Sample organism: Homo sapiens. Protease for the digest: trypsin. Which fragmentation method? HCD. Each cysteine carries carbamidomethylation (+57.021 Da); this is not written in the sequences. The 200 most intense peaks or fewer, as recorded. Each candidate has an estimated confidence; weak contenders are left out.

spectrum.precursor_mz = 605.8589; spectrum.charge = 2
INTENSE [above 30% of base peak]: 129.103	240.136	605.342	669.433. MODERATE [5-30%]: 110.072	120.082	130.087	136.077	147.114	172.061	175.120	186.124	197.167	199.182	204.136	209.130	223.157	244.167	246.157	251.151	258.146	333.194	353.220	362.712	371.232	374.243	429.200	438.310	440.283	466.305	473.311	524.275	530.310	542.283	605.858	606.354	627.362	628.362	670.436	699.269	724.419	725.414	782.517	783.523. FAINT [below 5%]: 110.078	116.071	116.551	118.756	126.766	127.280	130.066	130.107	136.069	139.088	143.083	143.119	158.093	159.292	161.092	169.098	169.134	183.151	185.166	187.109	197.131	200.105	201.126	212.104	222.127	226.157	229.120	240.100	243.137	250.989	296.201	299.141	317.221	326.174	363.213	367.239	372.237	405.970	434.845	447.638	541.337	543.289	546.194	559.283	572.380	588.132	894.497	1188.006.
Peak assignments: [(129.103, "y1-H2O"), (130.087, "y1-NH3"), (130.107, "y1-H2O M+1"), (147.114, "y1"), (172.061, "b1"), (186.124, "y2-H2O"), (187.109, "y2-NH3"), (204.136, "y2"), (296.201, "internal PVV"), (317.221, "y3"), (353.220, "internal PVVG"), (371.232, "internal EKL"), (372.237, "internal EKL M+1"), (374.243, "y4"), (429.200, "b3"), (438.310, "internal KLPV"), (466.305, "internal PVVGI"), (473.311, "y5"), (524.275, "b4-H2O"), (542.283, "b4"), (543.289, "b4 M+1"), (572.380, "y6"), (605.858, "parent²⁺"), (669.433, "y7"), (670.436, "y7 M+1"), (782.517, "y8"), (783.523, "y8 M+1"), (894.497, "b8")]
Matches:
1. (+42.01)-EEKLPVVGIGK | 0.99
Calculated monoisotopic mass: 1209.6969 Da
Share of listed intensity explained: 50%
Backbone bonds with an ion: 9 of 10
Protein match: tRNA:m(4)X modification enzyme TRM13 homolog (TRMT13, Q9NUP7)
Location: 255-265
Taxon: Homo sapiens
Neutral mass: 1209.703 Da